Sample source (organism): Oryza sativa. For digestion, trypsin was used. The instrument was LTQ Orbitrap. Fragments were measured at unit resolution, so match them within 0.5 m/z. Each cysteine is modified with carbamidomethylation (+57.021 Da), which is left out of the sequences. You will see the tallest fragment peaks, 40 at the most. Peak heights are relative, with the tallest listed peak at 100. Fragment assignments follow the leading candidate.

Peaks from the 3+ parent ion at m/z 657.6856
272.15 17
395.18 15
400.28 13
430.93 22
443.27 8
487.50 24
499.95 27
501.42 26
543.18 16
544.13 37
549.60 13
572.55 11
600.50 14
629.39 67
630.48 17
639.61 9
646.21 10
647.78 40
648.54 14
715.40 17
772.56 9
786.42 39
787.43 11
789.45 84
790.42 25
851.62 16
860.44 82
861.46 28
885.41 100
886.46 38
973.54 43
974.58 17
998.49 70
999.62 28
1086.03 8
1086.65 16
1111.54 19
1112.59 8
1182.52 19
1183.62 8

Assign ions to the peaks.
y2 +PR at 272.15; y3 +K at 400.28; y4 +T at 501.42; y6 +GA at 629.39; y7 +C at 789.45; y7²⁺ at 395.18; y8 +A at 860.44; y8²⁺ at 430.93; y9 +L at 973.54; y9²⁺ at 487.50; y10 +I at 1086.65; y10²⁺ at 544.13; y16²⁺ at 851.62; b6 at 715.40; b8 +AV at 885.41; b8²⁺ at 443.27; b9 +I at 998.49; b9²⁺ at 499.95; b10 +L at 1111.54; b11 +A at 1182.52; b7 or b15²⁺ at 786.42; y6 iso1 at 630.48; y7 iso1 at 790.42; y8 iso1 at 861.46; b8 iso1 at 886.46; y9 iso1 at 974.58; b9 iso1 at 999.62; b10 iso1 at 1112.59; b11 iso1 at 1183.62

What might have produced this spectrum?
LRSENDAVILACGATKPR
ID confidence: 99%